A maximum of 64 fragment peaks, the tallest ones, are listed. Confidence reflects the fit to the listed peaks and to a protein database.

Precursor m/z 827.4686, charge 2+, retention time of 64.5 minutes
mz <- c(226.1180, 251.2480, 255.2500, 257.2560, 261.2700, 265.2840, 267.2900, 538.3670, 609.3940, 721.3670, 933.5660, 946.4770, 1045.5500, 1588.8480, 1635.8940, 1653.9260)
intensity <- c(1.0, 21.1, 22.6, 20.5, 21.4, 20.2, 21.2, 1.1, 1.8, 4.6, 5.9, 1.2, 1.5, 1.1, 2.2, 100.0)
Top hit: [TMTpro]-EEGTPQVASK[TMTpro] (confidence 0.90)
Theoretical neutral mass: 1652.9230 Da
Precursor error: -0.2 ppm
Share of listed intensity explained: 46%
Cleavages seen: 3 of 9
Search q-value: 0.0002
Source protein: Coiled-coil domain containing 59 (LOC100765463, A0A061IFS1)
Location: 19-28
Organism: Cricetulus griseus
Order not fixed by the main ion series: E1-T4, P5-Q6, A8-K10
Identified fragments: 609.3940 (y3), 721.3670 (b4), 933.5660 (y6), 946.4770 (b6), 1045.5500 (b7), 1653.9260 (prec)

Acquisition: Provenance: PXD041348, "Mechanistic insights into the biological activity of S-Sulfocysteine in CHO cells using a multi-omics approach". The sample was obtained from Cricetulus griseus. Sample details: run type: fraction series; strain: CHO-K1 GS; material: cells; extract: tryptic peptides, high pH reversed-phase fraction; fraction: fraction 2. Digestion was done with trypsin. Measurements were performed with timsTOF Pro as the instrument.